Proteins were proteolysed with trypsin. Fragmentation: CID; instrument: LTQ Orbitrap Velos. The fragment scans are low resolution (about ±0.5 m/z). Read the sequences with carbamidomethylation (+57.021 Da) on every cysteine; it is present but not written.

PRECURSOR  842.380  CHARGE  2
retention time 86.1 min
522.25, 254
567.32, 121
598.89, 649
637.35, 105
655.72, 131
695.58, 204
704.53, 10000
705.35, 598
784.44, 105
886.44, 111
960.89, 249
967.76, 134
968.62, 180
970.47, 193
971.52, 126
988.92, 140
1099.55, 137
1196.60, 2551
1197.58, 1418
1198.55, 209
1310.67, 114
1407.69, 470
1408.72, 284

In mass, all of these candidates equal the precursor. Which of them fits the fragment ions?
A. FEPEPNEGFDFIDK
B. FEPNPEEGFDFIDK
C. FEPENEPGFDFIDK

(B)
Tally of matched b and y ions: 8 for A, 11 for B and 7 for C.

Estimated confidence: almost certain, 99%
Matched peaks: y4 (522.25), y5 +D (637.35), y6 +F (784.44), y10 (1196.60), y10++ (598.89), y12 +PN (1407.69), y12++ (704.53), y12-H2O++ (695.58), b5-H2O (567.32), y10 isotope (1197.58), y12 isotope (1408.72)